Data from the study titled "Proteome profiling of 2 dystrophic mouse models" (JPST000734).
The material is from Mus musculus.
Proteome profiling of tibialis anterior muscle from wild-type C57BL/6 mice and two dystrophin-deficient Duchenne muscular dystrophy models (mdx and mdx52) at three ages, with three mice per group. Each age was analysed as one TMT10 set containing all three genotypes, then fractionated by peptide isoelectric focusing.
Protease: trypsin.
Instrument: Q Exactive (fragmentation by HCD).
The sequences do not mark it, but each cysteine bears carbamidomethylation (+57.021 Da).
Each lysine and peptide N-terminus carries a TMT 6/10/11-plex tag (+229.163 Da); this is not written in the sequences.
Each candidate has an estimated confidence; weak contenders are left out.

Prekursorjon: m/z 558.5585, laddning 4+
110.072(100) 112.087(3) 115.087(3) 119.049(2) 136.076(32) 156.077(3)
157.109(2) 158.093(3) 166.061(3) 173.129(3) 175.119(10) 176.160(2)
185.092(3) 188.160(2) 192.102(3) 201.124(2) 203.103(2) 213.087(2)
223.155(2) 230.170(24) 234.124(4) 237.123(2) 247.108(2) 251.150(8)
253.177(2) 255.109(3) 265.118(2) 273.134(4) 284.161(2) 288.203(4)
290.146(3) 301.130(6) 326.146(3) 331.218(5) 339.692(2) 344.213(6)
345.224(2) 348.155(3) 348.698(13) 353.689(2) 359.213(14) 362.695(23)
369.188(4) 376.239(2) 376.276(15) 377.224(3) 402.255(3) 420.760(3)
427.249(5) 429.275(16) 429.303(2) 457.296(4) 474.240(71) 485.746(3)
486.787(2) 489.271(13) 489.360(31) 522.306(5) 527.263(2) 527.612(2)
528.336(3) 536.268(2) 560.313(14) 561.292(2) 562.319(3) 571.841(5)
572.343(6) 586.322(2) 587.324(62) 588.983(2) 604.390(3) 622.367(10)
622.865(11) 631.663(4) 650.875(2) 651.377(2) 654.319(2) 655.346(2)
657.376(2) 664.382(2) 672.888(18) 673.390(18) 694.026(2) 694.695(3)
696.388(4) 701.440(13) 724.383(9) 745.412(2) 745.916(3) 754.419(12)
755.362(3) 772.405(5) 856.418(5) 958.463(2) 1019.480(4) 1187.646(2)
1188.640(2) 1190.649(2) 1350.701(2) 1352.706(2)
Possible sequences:
#1 EN[Deamidated]LHYTTVADRPDIK - almost certain, 99%
PTMs: deamidation on N2
Elemental formula: C93[13C]8H161N23[15N]2O31
Calculated monoisotopic mass: 2230.1999 Da
Precursor mass error: +2.2 ppm
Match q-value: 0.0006
Precursor neutral mass: 2230.205 Da
Order not fixed by the main ion series: none
Identified fragments:
ion	m/z
immonium H	110.07
immonium R-NH3	112.09
immonium Y	136.08
int TV-CO	173.13
int PD-CO	185.09
int TV	201.12
int TT	203.10
int PD	213.09
int LH-CO	223.16
whole tag	230.17
int YT-CO	237.12
int YT-H2O	247.11
int LH	251.15
int YT	265.12
int HY-CO	273.13
int HY	301.13
a1	331.22
b4-H2O 2+	353.69
b1	359.21
b4 2+	362.70
int DRP	369.19
y1	376.28
y5-NH3 2+	420.76
y5 2+	429.28
b2	474.24
b6-H2O 2+	485.75
y6 2+	486.79
y2	489.36
y7 2+	522.31
b7-H2O 2+	536.27
y8 2+	571.84
y8 2+ iso1	572.34
b3	587.32
y3	604.39
y9 2+	622.37
y9 2+ iso1	622.87
y10 2+	672.89
y10 2+ iso1	673.39
a4	696.39
y4	701.44
b4	724.38
y11-H2O 2+	745.41
y11-H2O 2+ iso1	745.92
y11 2+	754.42